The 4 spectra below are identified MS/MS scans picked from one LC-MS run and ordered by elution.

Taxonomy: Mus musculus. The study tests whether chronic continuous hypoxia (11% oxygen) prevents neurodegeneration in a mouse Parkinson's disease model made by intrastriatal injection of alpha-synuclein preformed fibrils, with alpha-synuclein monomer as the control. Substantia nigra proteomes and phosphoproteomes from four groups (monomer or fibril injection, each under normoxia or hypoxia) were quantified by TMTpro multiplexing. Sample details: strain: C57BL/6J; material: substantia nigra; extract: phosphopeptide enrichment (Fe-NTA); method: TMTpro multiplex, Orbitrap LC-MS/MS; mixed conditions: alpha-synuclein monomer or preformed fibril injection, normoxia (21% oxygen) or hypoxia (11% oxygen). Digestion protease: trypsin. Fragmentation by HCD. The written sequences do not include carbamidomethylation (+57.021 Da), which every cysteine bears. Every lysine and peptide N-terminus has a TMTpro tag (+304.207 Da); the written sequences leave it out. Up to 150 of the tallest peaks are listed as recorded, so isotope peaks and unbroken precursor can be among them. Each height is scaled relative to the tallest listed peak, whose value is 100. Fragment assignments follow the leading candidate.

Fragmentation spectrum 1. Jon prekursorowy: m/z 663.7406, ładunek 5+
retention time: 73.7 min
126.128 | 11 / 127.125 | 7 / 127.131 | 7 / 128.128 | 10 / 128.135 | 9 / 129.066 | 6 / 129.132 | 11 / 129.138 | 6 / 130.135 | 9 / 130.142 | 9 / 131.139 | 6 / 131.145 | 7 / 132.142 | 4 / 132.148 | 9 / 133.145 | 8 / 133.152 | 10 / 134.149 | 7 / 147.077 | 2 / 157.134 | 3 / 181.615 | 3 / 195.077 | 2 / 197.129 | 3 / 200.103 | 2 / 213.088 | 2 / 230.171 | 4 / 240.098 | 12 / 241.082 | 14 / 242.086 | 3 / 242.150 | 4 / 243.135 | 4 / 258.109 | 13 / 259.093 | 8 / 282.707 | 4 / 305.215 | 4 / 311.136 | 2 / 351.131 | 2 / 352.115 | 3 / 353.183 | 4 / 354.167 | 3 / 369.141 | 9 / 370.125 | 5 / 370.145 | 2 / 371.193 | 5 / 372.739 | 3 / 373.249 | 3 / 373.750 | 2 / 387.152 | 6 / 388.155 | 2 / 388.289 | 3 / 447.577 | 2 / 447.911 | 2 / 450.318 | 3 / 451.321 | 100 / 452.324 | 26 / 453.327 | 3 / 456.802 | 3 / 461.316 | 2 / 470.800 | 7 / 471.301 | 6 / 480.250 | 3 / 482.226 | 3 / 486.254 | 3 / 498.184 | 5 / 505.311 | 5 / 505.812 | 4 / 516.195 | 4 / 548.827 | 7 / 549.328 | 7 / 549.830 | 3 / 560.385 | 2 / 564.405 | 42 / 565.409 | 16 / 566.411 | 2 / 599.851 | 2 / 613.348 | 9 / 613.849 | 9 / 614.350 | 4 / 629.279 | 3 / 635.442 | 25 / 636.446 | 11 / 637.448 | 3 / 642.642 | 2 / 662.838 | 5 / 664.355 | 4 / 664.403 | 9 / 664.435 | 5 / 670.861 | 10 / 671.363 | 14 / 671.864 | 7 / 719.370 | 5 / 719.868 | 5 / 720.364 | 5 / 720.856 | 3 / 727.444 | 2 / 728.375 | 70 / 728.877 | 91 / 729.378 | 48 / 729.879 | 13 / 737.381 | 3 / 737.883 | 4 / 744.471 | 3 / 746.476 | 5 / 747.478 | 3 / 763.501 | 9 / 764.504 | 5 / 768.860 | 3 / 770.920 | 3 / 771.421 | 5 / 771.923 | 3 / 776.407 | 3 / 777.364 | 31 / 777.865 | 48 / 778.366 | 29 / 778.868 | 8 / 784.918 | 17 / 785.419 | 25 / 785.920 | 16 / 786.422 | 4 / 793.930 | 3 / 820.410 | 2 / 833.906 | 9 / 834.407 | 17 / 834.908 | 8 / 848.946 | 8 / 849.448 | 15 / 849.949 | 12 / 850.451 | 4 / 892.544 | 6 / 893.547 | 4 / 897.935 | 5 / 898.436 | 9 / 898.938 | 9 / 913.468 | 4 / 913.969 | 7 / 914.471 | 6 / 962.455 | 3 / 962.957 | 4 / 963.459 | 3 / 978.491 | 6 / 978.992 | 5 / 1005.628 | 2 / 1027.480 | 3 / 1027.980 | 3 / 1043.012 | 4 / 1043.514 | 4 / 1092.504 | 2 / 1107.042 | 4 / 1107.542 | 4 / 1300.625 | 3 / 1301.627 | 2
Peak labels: 451.32 = y1; 728.88 = b11-H3PO4^2 iso1; 728.38 = b11-H3PO4^2; 729.38 = b11-H3PO4^2 iso2; 777.87 = b11^2 iso1; 564.41 = y2; 777.36 = b11^2; 778.37 = b11^2 iso2; 452.32 = y1 iso1; 635.44 = y3; 785.42 = b12-H3PO4^2 iso1; 834.41 = b12^2 iso1; 784.92 = b12-H3PO4^2; 785.92 = b12-H3PO4^2 iso2; 565.41 = y2 iso1; 849.45 = b13-H3PO4^2 iso1; 671.36 = b10-H3PO4^2 iso1; 241.08 = internal EE-H2O; 258.11 = internal QE; 729.88 = b11-H3PO4^2 iso3; 240.10 = internal QE-H2O; 849.95 = b13-H3PO4^2 iso2; 636.45 = y3 iso1; 129.13 = reporter; 126.13 = reporter; 670.86 = b10-H3PO4^2; 128.13 = reporter; 133.15 = reporter; 898.94 = b13^2 iso2; 128.14 = reporter; 833.91 = b12^2; 613.35 = b9-H3PO4^2; 763.50 = y4; 898.44 = b13^2 iso1; 132.15 = reporter; 369.14 = internal QEE-H2O; 613.85 = b9-H3PO4^2 iso1; 130.14 = reporter; 130.14 = reporter; 133.15 = reporter; 778.87 = b11^2 iso3; 259.09 = internal EE; 834.91 = b12^2 iso2; 848.95 = b13-H3PO4^2; 131.15 = reporter; 127.13 = reporter; 134.15 = reporter; 127.13 = reporter; 548.83 = b8-H3PO4^2; 470.80 = b6^2; 913.97 = b14-H3PO4^2 iso1; 671.86 = b10-H3PO4^2 iso2; 549.33 = b8-H3PO4^2 iso1; 914.47 = b14-H3PO4^2 iso2; 471.30 = b6^2 iso1; 387.15 = internal QEE; 131.14 = reporter; 892.54 = y5; 129.14 = reporter; 371.19 = internal LQE; 897.94 = b13^2; 746.48 = y4-NH3; 505.31 = b7-H3PO4^2; 764.50 = y4 iso1; 132.14 = reporter; 242.15 = internal LQ; 305.22 = intact tag; 913.47 = b14-H3PO4^2; 243.14 = internal LE; 786.42 = b12-H3PO4^2 iso3; 893.55 = y5 iso1; 962.96 = b14^2 iso1; 850.45 = b13-H3PO4^2 iso3; 353.18 = internal LQE-H2O; 614.35 = b9-H3PO4^2 iso2; 505.81 = b7-H3PO4^2 iso1; 516.20 = internal QEEE; 282.71 = y2^2; 963.46 = b14^2 iso2; 744.47 = b4; 372.74 = b4^2; 453.33 = y1 iso2; 637.45 = y3 iso2; 747.48 = y4-NH3 iso1; 242.09 = internal EE-H2O iso1; 197.13 = internal VP; 962.46 = b14^2; 549.83 = b8-H3PO4^2 iso2; 200.10 = internal QA; 566.41 = y2 iso2; 388.16 = internal QEE iso1; 370.15 = internal QEE-H2O iso1; 1005.63 = y6; 461.32 = b1; 560.39 = b2; 727.44 = b4-NH3
Peptide matches:
1. RVPSPVS[Phospho]SEDDLQEEEQLEQAIK (strong, 90%)
2. RVPSPVSS[Phospho]EDDLQEEEQLEQAIK (very weak, 5%)
Mods: phosphorylation on S7
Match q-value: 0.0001
Precursor neutral mass: 3313.667 Da

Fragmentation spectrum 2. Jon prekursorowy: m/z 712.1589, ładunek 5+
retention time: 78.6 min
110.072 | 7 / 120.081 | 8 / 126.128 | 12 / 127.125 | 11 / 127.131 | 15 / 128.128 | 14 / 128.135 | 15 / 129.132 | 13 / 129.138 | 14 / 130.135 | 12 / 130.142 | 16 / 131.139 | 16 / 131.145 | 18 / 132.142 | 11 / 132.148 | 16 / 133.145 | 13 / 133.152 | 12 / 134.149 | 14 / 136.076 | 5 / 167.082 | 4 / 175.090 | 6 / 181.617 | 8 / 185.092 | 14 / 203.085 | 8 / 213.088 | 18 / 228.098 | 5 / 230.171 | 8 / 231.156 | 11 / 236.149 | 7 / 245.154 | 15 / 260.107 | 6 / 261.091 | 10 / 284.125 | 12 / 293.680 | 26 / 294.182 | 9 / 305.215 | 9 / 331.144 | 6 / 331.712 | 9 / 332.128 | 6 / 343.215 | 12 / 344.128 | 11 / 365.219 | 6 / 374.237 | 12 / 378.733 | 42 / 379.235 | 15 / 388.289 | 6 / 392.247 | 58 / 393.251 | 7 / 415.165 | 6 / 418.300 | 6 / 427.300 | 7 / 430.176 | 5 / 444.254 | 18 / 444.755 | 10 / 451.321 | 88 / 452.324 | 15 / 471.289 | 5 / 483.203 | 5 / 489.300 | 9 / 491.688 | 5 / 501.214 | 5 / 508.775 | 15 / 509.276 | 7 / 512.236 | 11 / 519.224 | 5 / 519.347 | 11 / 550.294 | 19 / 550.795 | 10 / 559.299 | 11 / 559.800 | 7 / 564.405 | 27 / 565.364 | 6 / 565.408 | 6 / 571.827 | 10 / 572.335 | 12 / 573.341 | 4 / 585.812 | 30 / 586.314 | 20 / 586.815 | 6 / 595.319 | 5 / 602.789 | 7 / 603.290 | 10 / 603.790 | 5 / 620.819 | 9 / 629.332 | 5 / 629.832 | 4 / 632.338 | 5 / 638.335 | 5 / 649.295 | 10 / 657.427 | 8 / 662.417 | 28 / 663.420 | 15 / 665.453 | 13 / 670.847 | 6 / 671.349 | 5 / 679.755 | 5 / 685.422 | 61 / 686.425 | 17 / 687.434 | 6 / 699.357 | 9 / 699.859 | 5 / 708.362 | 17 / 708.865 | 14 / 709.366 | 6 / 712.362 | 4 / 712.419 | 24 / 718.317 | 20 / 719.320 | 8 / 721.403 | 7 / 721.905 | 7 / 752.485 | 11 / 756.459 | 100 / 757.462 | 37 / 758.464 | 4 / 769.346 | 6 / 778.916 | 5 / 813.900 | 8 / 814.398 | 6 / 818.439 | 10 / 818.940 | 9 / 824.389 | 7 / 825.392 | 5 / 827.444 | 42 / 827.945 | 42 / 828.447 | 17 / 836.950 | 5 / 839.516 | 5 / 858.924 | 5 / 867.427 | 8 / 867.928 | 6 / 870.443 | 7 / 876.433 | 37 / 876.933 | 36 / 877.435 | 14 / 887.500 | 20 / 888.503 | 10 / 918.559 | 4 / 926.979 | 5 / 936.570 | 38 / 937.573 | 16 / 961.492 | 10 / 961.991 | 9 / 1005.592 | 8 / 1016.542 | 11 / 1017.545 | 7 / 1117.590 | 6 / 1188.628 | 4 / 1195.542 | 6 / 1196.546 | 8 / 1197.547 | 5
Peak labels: 756.46 = b5; 451.32 = y1; 685.42 = b4; 392.25 = b1; 827.44 = y13-H3PO4^2; 827.95 = y13-H3PO4^2 iso1; 936.57 = y6; 876.43 = y13^2; 757.46 = b5 iso1; 876.93 = y13^2 iso1; 564.41 = y2; 887.50 = b6; 213.09 = internal PD; 131.15 = reporter; 828.45 = y13-H3PO4^2 iso2; 686.43 = b4 iso1; 130.14 = reporter; 937.57 = y6 iso1; 131.14 = reporter; 132.15 = reporter; 127.13 = reporter; 452.32 = y1 iso1; 128.14 = reporter; 128.13 = reporter; 134.15 = reporter; 877.44 = y13^2 iso2; 129.14 = reporter; 185.09 = internal PS; 133.15 = reporter; 129.13 = reporter; 665.45 = y3; 133.15 = reporter; 130.14 = reporter; 126.13 = reporter; 284.13 = internal PDA; 127.13 = reporter; 1016.54 = b7; 132.14 = reporter; 752.49 = y4; 512.24 = internal PDALD; 961.49 = y15^2; 649.30 = internal PDALDH; 571.83 = y8-H3PO4^2; 888.50 = b6 iso1; 261.09 = internal ME; 294.18 = internal PPV; 620.82 = y8^2; 489.30 = b2; 961.99 = y15^2 iso1; 305.22 = intact tag; 657.43 = a4; 1005.59 = y7-H3PO4; 203.09 = internal AM; 867.43 = y13-H2O^2; 721.40 = y11-H3PO4^2; 721.91 = y11-H3PO4^2 iso1; 110.07 = Imm-H; 393.25 = b1 iso1; 1017.55 = b7 iso1; 687.43 = b4 iso2; 260.11 = internal GMA; 867.93 = y13-H2O^2 iso1; 175.09 = internal AM-CO; 365.22 = internal PPVA; 331.14 = internal GMAA; 1117.59 = b8; 332.13 = internal AME; 565.41 = y2 iso1; 778.92 = y12-H3PO4^2; 471.29 = b2-H2O; 839.52 = y5; 1188.63 = b9; 918.56 = y6-H2O; 758.46 = b5 iso2; 167.08 = internal PS-H2O
Peptide matches:
1. SPPVAMETASTGMAAVPDALDHS[Phospho]PSSTLK (very strong, 99%)
Mods: phosphorylation on S23
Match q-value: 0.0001
Precursor neutral mass: 3555.758 Da

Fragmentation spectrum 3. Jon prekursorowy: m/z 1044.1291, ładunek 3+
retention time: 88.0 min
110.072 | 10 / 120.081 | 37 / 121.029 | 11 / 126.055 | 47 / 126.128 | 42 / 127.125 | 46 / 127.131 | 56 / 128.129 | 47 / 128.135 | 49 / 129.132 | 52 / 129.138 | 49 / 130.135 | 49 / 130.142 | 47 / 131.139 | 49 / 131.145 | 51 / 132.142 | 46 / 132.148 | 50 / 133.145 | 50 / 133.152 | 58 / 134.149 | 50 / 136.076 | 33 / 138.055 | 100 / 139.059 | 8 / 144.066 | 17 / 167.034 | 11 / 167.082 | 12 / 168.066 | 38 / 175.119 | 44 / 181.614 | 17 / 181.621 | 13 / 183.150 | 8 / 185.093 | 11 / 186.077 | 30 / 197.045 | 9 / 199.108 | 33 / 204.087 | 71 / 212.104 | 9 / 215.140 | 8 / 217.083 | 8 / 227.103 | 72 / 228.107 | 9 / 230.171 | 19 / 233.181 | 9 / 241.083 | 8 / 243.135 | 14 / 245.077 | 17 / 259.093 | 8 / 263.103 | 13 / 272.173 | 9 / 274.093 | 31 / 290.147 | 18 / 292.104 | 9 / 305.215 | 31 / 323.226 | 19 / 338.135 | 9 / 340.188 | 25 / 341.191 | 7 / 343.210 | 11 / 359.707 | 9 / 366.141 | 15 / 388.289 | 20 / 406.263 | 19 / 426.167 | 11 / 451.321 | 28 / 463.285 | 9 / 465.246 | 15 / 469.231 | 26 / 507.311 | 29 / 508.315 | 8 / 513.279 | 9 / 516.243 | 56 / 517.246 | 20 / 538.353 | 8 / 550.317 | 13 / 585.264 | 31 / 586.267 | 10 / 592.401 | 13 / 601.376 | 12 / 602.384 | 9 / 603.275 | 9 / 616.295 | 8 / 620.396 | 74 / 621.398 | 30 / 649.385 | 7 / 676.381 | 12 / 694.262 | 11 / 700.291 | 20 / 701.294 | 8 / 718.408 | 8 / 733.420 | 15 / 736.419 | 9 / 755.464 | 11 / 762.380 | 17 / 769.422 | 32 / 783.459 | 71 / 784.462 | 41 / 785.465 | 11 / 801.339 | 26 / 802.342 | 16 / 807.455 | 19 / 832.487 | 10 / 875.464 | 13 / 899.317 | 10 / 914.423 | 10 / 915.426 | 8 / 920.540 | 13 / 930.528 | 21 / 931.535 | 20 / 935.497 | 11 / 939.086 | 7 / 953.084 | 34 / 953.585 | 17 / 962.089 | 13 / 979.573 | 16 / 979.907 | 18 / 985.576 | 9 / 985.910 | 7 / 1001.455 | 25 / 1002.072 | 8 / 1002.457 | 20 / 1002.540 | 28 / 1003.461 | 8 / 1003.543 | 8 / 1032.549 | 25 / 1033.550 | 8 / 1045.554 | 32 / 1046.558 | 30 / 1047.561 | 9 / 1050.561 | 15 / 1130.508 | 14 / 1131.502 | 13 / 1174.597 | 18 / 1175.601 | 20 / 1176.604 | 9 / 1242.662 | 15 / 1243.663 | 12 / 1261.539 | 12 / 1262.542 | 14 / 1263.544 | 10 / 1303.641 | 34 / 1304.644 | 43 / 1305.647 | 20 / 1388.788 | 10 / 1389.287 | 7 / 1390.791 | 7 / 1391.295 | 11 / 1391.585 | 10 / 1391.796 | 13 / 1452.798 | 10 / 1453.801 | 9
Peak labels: 620.40 = b3; 783.46 = b4; 133.15 = reporter; 127.13 = reporter; 516.24 = y4; 129.13 = reporter; 131.15 = reporter; 133.15 = reporter; 134.15 = reporter; 132.15 = reporter; 130.14 = reporter; 129.14 = reporter; 128.14 = reporter; 131.14 = reporter; 130.14 = reporter; 128.13 = reporter; 127.13 = reporter; 132.14 = reporter; 175.12 = y1; 1304.64 = b8 iso1; 126.13 = reporter; 784.46 = b4 iso1; 120.08 = Imm-F; 1303.64 = b8; 136.08 = Imm-Y; 305.22 = intact tag; 585.26 = y5-H3PO4; 621.40 = b3 iso1; 507.31 = b2; 469.23 = internal EPEL; 340.19 = internal PEL; 1001.46 = y9-H3PO4; 930.53 = b5; 931.54 = b5 iso1; 1175.60 = b7 iso1; 1002.46 = y9-H3PO4 iso1; 1305.65 = b8 iso2; 700.29 = y6-H3PO4; 517.25 = y4 iso1; 406.26 = b1; 1174.60 = b7; 290.15 = y2; 1130.51 = y10-H3PO4; 1262.54 = y11-H3PO4 iso1; 592.40 = a3; 1131.50 = y10-H3PO4 iso1; 1261.54 = y11-H3PO4; 426.17 = internal YFD; 785.47 = b4 iso2; 755.46 = a4; 586.27 = y5-H3PO4 iso1; 899.32 = y7; 914.42 = y8-H3PO4; 1263.54 = y11-H3PO4 iso2; 1176.60 = b7 iso2; 1003.46 = y9-H3PO4 iso2; 701.29 = y6-H3PO4 iso1; 508.32 = b2 iso1; 915.43 = y8-H3PO4 iso1; 341.19 = internal PEL iso1
Peptide matches:
1. TTLYFDEEPELEMESLTDS[Phospho]PEDR (very strong, 98%)
Mods: phosphorylation on S19
Precursor neutral mass: 3129.365 Da

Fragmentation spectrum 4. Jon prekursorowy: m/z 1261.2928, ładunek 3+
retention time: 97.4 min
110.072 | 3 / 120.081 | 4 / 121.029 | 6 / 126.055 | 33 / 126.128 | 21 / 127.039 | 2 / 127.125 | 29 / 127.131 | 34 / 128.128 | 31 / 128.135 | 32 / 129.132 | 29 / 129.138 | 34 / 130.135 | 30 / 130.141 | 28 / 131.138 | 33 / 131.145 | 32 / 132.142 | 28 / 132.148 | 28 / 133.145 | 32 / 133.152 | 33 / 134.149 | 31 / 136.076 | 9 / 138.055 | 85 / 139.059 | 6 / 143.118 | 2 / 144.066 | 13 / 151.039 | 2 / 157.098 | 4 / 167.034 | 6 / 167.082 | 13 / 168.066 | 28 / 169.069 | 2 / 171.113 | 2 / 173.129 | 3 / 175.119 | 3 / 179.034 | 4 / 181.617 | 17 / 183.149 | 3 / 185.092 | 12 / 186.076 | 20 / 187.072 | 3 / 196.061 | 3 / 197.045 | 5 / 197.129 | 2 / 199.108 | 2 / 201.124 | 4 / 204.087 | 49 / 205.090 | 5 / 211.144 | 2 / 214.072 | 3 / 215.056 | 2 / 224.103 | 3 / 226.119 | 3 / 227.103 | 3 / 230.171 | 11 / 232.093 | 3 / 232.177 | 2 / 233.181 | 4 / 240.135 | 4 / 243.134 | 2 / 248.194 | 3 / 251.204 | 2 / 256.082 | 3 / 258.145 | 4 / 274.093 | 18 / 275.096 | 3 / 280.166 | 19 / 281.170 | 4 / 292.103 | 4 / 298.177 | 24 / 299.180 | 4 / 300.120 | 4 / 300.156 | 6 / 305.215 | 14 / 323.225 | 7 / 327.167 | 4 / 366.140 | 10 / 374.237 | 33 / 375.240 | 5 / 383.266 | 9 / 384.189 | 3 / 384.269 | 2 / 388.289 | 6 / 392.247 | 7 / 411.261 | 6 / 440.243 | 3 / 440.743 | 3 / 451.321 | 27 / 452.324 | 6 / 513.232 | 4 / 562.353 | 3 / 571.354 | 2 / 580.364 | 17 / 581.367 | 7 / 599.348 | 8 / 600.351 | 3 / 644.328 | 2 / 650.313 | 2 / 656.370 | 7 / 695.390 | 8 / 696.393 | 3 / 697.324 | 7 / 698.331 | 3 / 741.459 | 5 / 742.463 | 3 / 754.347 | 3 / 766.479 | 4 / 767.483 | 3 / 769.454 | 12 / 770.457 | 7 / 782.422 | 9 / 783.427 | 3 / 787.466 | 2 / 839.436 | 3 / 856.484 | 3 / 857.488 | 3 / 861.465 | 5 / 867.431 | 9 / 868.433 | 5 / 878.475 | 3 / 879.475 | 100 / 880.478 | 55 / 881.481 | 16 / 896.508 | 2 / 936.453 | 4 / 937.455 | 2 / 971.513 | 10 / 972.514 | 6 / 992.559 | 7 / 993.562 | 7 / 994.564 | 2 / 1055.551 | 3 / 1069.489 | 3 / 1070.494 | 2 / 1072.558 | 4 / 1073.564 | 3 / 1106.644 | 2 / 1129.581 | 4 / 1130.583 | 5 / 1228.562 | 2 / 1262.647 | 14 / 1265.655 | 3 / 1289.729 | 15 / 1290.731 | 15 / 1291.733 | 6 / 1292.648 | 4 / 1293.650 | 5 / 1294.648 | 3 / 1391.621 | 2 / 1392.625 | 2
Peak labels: 879.48 = y5; 880.48 = y5 iso1; 129.14 = reporter; 127.13 = reporter; 131.14 = reporter; 133.15 = reporter; 131.15 = reporter; 133.15 = reporter; 128.14 = reporter; 134.15 = reporter; 128.13 = reporter; 130.14 = reporter; 127.13 = reporter; 129.13 = reporter; 132.15 = reporter; 132.14 = reporter; 130.14 = reporter; 451.32 = y1; 298.18 = internal IPS; 126.13 = reporter; 280.17 = internal IPS-H2O; 580.36 = y2; 881.48 = y5 iso2; 1289.73 = y9; 1290.73 = y9 iso1; 305.22 = intact tag; 769.45 = b5-H3PO4; 971.51 = b7-H3PO4; 782.42 = y4; 867.43 = b5; 136.08 = Imm-Y; 695.39 = y3; 599.35 = b3-H3PO4; 656.37 = b4-H3PO4; 993.56 = y6 iso1; 697.32 = b3; 770.46 = b5-H3PO4 iso1; 581.37 = y2 iso1; 992.56 = y6; 411.26 = internal IPSL; 452.32 = y1 iso1; 300.16 = internal LGE; 1291.73 = y9 iso2; 972.51 = b7-H3PO4 iso1; 868.43 = b5 iso1; 861.47 = y5-H2O; 1293.65 = b10-H3PO4 iso1; 1130.58 = b9-H3PO4 iso1; 1129.58 = b9-H3PO4; 240.14 = internal GLS-H2O; 281.17 = internal IPS-H2O iso1; 1292.65 = b10-H3PO4; 299.18 = internal IPS iso1; 936.45 = b6-H2O; 300.12 = internal PSD; 258.15 = internal GLS; 1072.56 = b8-H3PO4; 440.24 = y5^2; 754.35 = b4; 783.43 = y4 iso1; 696.39 = y3 iso1; 1069.49 = b7; 856.48 = b6-H3PO4; 698.33 = b3 iso1; 440.74 = y5^2 iso1; 839.44 = a5; 1073.56 = b8-H3PO4 iso1; 562.35 = y2-H2O; 1294.65 = b10-H3PO4 iso2; 232.09 = internal SGS; 857.49 = b6-H3PO4 iso1; 600.35 = b3-H3PO4 iso1; 937.46 = b6-H2O iso1; 994.56 = y6 iso2; 1070.49 = b7 iso1
Peptide matches:
1. S[Phospho]PQGLSDTGYSSDGISGSLGEIPSLIPSDEK (very strong, 99%)
Mods: phosphorylation on S1
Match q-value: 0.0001
Precursor neutral mass: 3780.857 Da